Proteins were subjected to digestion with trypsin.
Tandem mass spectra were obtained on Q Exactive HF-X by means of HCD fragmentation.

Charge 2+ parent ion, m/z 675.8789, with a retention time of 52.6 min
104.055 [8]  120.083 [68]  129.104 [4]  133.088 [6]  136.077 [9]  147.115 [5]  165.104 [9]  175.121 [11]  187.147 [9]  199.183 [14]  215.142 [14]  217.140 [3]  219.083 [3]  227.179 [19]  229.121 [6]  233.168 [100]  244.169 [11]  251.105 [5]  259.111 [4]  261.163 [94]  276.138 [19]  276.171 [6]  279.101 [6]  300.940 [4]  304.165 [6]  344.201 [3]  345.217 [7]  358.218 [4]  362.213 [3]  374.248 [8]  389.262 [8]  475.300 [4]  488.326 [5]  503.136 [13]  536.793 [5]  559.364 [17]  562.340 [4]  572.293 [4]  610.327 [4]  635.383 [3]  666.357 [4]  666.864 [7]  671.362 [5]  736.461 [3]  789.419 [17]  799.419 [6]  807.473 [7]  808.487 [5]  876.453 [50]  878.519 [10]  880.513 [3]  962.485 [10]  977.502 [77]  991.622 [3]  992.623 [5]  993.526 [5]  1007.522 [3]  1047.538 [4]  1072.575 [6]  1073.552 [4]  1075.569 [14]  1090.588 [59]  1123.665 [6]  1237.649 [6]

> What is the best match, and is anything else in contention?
{"LFLTSDDAVLTR": "99%"}

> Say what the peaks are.
* 120.083 = immonium F
* 175.121 = y1
* 187.147 = internal-LT-CO
* 215.142 = internal-LT
* 233.168 = a2
* 261.163 = b2
* 276.171 = y2
* 344.201 = internal-FLT-H2O
* 362.213 = internal-FLT
* 374.248 = b3
* 475.300 = b4
* 488.326 = y4
* 536.793 = y10-H2O++
* 559.364 = y5
* 610.327 = y11-H2O++
* 666.864 = precursor-H2O++
* 789.419 = y7
* 876.453 = y8
* 977.502 = y9
* 1072.575 = y10-H2O
* 1073.552 = y10-NH3
* 1090.588 = y10
* 1237.649 = y11